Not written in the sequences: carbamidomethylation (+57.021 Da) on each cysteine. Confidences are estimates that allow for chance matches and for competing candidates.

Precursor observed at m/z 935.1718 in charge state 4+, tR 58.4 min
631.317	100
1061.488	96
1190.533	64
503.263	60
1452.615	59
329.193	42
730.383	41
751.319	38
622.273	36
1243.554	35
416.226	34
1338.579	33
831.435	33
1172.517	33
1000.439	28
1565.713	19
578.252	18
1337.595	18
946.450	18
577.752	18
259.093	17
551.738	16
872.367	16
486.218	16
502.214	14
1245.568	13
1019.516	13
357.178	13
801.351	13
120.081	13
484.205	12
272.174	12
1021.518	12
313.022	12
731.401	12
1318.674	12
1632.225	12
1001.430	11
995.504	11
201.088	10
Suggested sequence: LDQEGDDVQTAAEEVLADGDTLDFEDDTVQSSGPR
Match probability: 0.99
Other possibilities: none close
Modified residues: none; Error: +6.2 ppm; Intensity explained: 72%; Backbone bonds with an ion: 19 of 34; Species: Homo sapiens; Measured neutral mass: 3736.658 Da; Order taken from the database: L1-Q3, G5-V8, T10-A11, E13-T21, P34-R35
Peak annotations: 120.081 imm(F), 201.088 internal AE, 259.093 internal EE, 272.174 y2, 329.193 y3, 357.178 b3, 416.226 y4, 486.218 b4, 503.263 y5, 631.317 y6, 730.383 y7, 831.435 y8, 872.367 b8, 946.450 y9, 1000.439 b9, 1061.488 y10, 1172.517 b11, 1190.533 y11, 1243.554 b12, 1337.595 y12, 1452.615 y13, 1565.713 y14

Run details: The sample was obtained from Homo sapiens. Digestion: trypsin. Fragmented using HCD.